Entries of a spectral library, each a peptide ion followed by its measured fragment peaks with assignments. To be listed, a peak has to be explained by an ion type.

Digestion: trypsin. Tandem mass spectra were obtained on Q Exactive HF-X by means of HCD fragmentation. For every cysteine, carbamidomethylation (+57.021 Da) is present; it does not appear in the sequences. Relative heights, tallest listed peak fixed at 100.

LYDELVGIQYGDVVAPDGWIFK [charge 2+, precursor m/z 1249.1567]
-----
[136.078,9%] <imm Y>
[147.115,7%] <y1>
[213.163,6%] <int LV>
[243.137,9%] <int EL>
[245.080,13%] <int DE>
[249.163,9%] <a2>
[277.159,9%] <b2>
[279.102,8%] <int YD>
[294.185,20%] <y2>
[324.195,5%] <int ELV-H2O>
[342.207,7%] <int ELV>
[358.165,39%] <int DEL>
[392.187,23%] <b3>
[407.270,14%] <y3>
[408.146,15%] <int YDE>
[456.194,7%] <int PDGW>
[457.237,20%] <int DELV>
[493.238,9%] <a4>
[503.220,8%] <b4-H2O>
[521.232,50%] <b4>
[569.280,10%] <int PDGWI>
[606.323,19%] <a5>
[616.303,8%] <b5-H2O>
[634.317,32%] <b5>
[650.376,37%] <y5>
[715.372,6%] <b6-H2O>
[762.414,7%] <a7>
[772.399,6%] <b7-H2O>
[790.409,28%] <b7>
[862.458,100%] <y7>
[875.498,5%] <a8>
[903.492,19%] <b8>
[933.495,70%] <y8>
[1031.557,6%] <b9>
[1032.565,30%] <y9>
[1131.634,15%] <y10>
[1246.660,8%] <y11>
[1303.688,32%] <y12>
[1466.754,30%] <y13>
[1577.791,26%] <y14-NH3>
[1594.811,21%] <y14>
[1707.894,6%] <y15>
[1764.923,33%] <y16>
[1863.999,6%] <y17>
[1864.989,8%] <y17 M+1>
-----
Est. probability: 0.99

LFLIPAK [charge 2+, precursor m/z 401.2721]
-----
[120.083,51%] <imm F>
[129.104,8%] <y1-H2O>
[130.089,7%] <y1-NH3>
[141.104,2%] <int PA-CO>
[147.115,21%] <y1>
[169.100,4%] <int PA>
[183.152,1%] <int IP-CO>
[199.184,4%] <int LI-CO>
[200.142,2%] <y2-H2O>
[201.127,4%] <y2-NH3>
[211.148,2%] <int IP>
[218.153,6%] <y2>
[227.179,3%] <int LI>
[233.168,55%] <a2>
[261.164,22%] <b2>
[297.197,4%] <y3-H2O>
[315.208,100%] <y3>
[374.247,2%] <b3>
[428.294,12%] <y4>
[541.379,19%] <y5>
[688.452,12%] <y6>
-----
Est. probability: 0.98

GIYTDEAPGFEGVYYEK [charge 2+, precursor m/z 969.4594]
-----
[129.104,4%] <y1-H2O>
[136.078,47%] <imm Y>
[143.120,10%] <a2>
[147.115,6%] <y1>
[171.115,7%] <b2>
[217.086,6%] <int TD>
[237.127,5%] <int YT-CO>
[245.081,4%] <int DE>
[247.112,4%] <int YT-H2O>
[258.149,4%] <y2-H2O>
[265.122,8%] <int YT>
[276.160,5%] <y2>
[316.118,6%] <int DEA>
[334.181,13%] <b3>
[346.130,6%] <int TDE>
[362.140,6%] <int YTD-H2O>
[380.152,8%] <int YTD>
[417.168,6%] <int TDEA>
[431.200,5%] <int PGFE>
[435.232,6%] <b4>
[439.224,8%] <y3>
[509.194,5%] <int YTDE>
[532.247,4%] <b5-H2O>
[587.288,10%] <int PGFEGV>
[594.790,5%] <y10++>
[602.291,22%] <y4>
[661.289,4%] <b6-H2O>
[722.350,8%] <a7>
[732.333,9%] <b7-H2O>
[750.348,12%] <b7>
[758.380,12%] <y6>
[887.435,6%] <y7>
[1091.531,9%] <y9>
[1188.574,100%] <y10>
[1259.612,16%] <y11>
[1388.654,7%] <y12>
[1503.687,7%] <y13>
[1604.742,6%] <y14>
-----
Est. probability: 0.99

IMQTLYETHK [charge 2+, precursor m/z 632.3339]
-----
[101.073,31%] <imm Q>
[104.055,18%] <imm M>
[110.073,15%] <imm H>
[129.104,61%] <y1-H2O>
[130.088,17%] <y1-NH3>
[136.078,18%] <imm Y>
[147.115,40%] <y1>
[217.140,100%] <a2>
[245.136,27%] <b2>
[260.110,23%] <int MQ>
[284.176,18%] <y2>
[373.198,14%] <b3>
[385.220,31%] <y3>
[474.241,12%] <b4>
[501.265,33%] <y8-H2O++>
[501.758,32%] <y8-NH3++>
[514.269,15%] <y4>
[575.787,15%] <y9++>
[623.335,12%] <parent-H2O++>
[623.828,8%] <parent-NH3++>
[677.336,40%] <y5>
[790.420,25%] <y6>
[873.452,10%] <y7-H2O>
[891.470,58%] <y7>
[1001.516,12%] <y8-H2O>
[1002.507,30%] <y8-NH3>
[1019.532,40%] <y8>
[1150.569,12%] <y9>
-----
Est. probability: 0.99

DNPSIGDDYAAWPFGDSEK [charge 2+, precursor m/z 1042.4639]
-----
[147.115,4%] <y1>
[157.099,2%] <int PS-CO>
[167.084,5%] <int PS-H2O>
[185.095,8%] <int PS>
[201.127,3%] <int SI>
[230.080,19%] <b2>
[280.170,10%] <int PSI-H2O>
[298.181,2%] <int PSI>
[310.108,2%] <b3-NH3>
[327.134,4%] <b3>
[363.192,7%] <y3>
[396.157,35%] <b4-H2O>
[414.168,9%] <b4>
[417.182,3%] <int PFGD>
[470.231,7%] <int PSIGD>
[509.244,10%] <b5-H2O>
[510.237,3%] <y9-NH3++>
[535.245,10%] <y5>
[567.248,4%] <b6-NH3>
[585.260,6%] <int PSIGDD>
[633.262,2%] <int PFGDSE>
[682.315,5%] <y6>
[761.363,6%] <y7-H2O>
[779.368,100%] <y7>
[927.928,18%] <y17++>
[947.445,2%] <y8-H2O>
[965.449,27%] <y8>
[1036.488,16%] <y9>
[1107.526,12%] <y10>
[1119.471,3%] <b11>
[1270.586,7%] <y11>
[1385.631,5%] <y12>
[1500.643,4%] <y13>
[1557.672,23%] <y14>
[1670.762,4%] <y15>
-----
Est. probability: 0.99